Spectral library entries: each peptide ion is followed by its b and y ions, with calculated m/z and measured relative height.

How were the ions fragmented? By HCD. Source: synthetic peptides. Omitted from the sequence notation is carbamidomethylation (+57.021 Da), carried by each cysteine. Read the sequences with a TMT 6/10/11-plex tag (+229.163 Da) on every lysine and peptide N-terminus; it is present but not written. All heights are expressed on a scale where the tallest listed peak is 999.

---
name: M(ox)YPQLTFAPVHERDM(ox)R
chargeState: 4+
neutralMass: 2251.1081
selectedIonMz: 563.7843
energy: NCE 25
peak_list:
  175.119: 30  # y1+
  322.154: 150  # y2+
  352.507: 40  # y8+++
  376.186: 30  # y9+++
  377.206: 60  # b1+
  425.208: 20  # y10+++
  458.891: 80  # y11+++
  528.256: 340  # y8++
  539.272: 40  # y13+++
  540.269: 509  # b2+
  571.623: 50  # y14+++
  637.322: 719  # b3+
  687.833: 999  # y11++
  744.375: 500  # y12++
  765.380: 470  # b4+
  808.404: 50  # y13++
  878.464: 130  # b5+
  979.512: 30  # b6+

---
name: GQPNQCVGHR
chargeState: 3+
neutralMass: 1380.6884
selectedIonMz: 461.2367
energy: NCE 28
peak_list:
  156.593: 20  # y2++
  175.119: 340  # y1+
  185.103: 30  # y3++
  234.638: 40  # y4++
  287.192: 100  # b1+
  312.178: 60  # y2+
  314.653: 50  # y5++
  369.199: 559  # y3+
  415.250: 999  # b2+
  468.268: 360  # y4+
  484.230: 40  # y8++
  604.296: 20  # b9++
  626.346: 220  # b4+
  628.298: 350  # y5+
  754.405: 100  # b5+
  756.357: 220  # y6+
  870.400: 50  # y7+
  914.435: 20  # b6+

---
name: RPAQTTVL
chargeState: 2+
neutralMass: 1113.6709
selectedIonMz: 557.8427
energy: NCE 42
peak_list:
  132.102: 220  # y1+
  231.170: 240  # y2+
  341.714: 340  # b4++
  386.271: 320  # b1+
  392.237: 519  # b5++
  433.266: 60  # y4+
  442.761: 999  # b6++
  492.295: 220  # b7++
  554.361: 200  # b3+
  682.420: 140  # b4+
  729.414: 20  # y7+
  783.467: 100  # b5+
  884.515: 280  # b6+

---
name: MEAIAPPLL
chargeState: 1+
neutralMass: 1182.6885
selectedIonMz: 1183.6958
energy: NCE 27
peak_list:
  342.239: 10  # y3+
  361.211: 10  # b1+
  439.292: 350  # y4+
  490.253: 40  # b2+
  510.329: 10  # y5+
  561.290: 110  # b3+
  674.374: 330  # b4+
  745.412: 999  # b5+
  842.464: 50  # b6+
  1052.601: 40  # b8+